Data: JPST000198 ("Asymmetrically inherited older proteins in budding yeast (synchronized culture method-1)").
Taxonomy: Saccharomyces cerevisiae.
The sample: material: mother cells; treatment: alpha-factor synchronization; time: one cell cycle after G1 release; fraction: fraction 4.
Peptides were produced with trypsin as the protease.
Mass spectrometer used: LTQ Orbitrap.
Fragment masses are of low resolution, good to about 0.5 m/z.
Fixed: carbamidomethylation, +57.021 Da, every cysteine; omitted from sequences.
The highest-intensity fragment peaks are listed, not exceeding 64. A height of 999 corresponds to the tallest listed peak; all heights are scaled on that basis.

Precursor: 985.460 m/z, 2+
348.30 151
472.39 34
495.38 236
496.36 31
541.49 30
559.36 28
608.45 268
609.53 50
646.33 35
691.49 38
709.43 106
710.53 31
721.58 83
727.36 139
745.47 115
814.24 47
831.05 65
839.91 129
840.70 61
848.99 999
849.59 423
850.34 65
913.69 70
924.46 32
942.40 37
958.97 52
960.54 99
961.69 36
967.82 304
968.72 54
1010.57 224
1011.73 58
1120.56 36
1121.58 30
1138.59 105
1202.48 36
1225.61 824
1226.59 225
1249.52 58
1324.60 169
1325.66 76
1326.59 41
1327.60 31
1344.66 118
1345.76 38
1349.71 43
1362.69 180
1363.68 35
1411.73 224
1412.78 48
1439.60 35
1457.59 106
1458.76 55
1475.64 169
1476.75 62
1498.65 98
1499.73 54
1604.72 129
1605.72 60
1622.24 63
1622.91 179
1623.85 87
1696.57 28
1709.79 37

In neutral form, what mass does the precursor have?
It is 1968.905 Da, since (m/z − 1.00728) × 2 gives that value.

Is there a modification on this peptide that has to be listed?
Nope.

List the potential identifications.
#1 GSEPTSSVSQCEILFSNK [99%]

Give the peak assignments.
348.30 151 y3+
472.39 34 b5+
495.38 236 y4+
496.36 31 y4+ 13C
541.49 30 n/a
559.36 28 b6+
608.45 268 y5+
609.53 50 y5+ 13C
646.33 35 b7+
691.49 38 n/a
709.43 106 n/a
710.53 31 n/a
721.58 83 y6+
727.36 139 b8-H2O+
745.47 115 b8+
814.24 47 n/a
831.05 65 n/a
839.91 129 y15-H2O++
840.70 61 n/a
848.99 999 y15++
849.59 423 n/a
850.34 65 n/a
913.69 70 y16++
924.46 32 n/a
942.40 37 b10-H2O+
958.97 52 n/a
960.54 99 b10+
961.69 36 b10+ 13C
967.82 304 n/a
968.72 54 n/a
1010.57 224 y8+
1011.73 58 y8+ 13C
1120.56 36 b11+
1121.58 30 n/a
1138.59 105 y9+
1202.48 36 n/a
1225.61 824 y10+
1226.59 225 y10+ 13C
1249.52 58 b12+
1324.60 169 y11+
1325.66 76 y11+ 13C
1326.59 41 n/a
1327.60 31 n/a
1344.66 118 b13-H2O+
1345.76 38 n/a
1349.71 43 n/a
1362.69 180 b13+
1363.68 35 b13+ 13C
1411.73 224 y12+
1412.78 48 y12+ 13C
1439.60 35 n/a
1457.59 106 b14-H2O+
1458.76 55 n/a
1475.64 169 b14+
1476.75 62 b14+ 13C
1498.65 98 y13+
1499.73 54 y13+ 13C
1604.72 129 b15-H2O+
1605.72 60 n/a
1622.24 63 n/a
1622.91 179 b15+
1623.85 87 b15+ 13C
1696.57 28 n/a
1709.79 37 b16+

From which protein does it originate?
Aminodeoxychorismate lyase (ABZ2, Q03266), residues 274 to 291.

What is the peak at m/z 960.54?
m/z 960.54 represents b10+, namely the first 10 residues (GSEPTSSVSQ), charge 1+.

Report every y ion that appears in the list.
y3, y4, y5, y6, y8, y9, y10, y11, y12, y13, y15 and y16.

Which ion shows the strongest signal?
You are looking at y15++ at m/z 848.99, which corresponds to the last 15 residues (PTSSVSQCEILFSNK), charge 2+.